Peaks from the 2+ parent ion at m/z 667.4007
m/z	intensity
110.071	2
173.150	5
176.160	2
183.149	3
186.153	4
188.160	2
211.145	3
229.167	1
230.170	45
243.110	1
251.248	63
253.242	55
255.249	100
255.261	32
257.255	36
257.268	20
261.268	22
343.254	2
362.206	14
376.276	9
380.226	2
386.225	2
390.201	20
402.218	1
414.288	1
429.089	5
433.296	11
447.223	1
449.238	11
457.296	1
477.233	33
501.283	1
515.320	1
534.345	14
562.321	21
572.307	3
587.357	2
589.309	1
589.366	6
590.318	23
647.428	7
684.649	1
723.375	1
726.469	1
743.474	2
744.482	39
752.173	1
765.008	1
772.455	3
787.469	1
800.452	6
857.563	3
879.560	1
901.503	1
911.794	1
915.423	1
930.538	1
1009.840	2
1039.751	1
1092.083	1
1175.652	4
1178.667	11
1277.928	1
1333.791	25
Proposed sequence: [TMT6plex]-C[Carbamidomethyl]SLPLTGK[TMT6plex] [99%]
Mods: a TMT 6/10/11-plex tag on the N-terminus, carbamidomethylation on C1 and a TMT 6/10/11-plex tag on K8 | Chemical formula: C53[13C]8H106N12[15N]2O16S | Calculated monoisotopic mass: 1332.7841 Da | Precursor error: +2.1 ppm | Backbone bonds with an ion: 7 of 7 | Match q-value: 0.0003
Labelled peaks:
230.17 → tag ion
362.21 → a1
376.28 → y1
390.20 → b1
433.30 → y2
449.24 → a2
477.23 → b2
534.35 → y3
562.32 → a3
572.31 → b3-H2O
590.32 → b3
647.43 → y4
726.47 → y5-H2O
744.48 → y5
772.46 → a5
800.45 → b5
857.56 → y6
901.50 → b6
1333.79 → parent

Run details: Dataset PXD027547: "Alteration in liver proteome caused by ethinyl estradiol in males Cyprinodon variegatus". Organism: Cyprinodon variegatus. Experimental condition: run type: fraction series; material: liver; sex: male; TMT mix: 5 ethinyl estradiol 100 ng/L pools and 5 solvent control (DMSO) pools; time: 7 days exposure. The protease here was trypsin. Note that the instrument was LTQ Orbitrap Elite.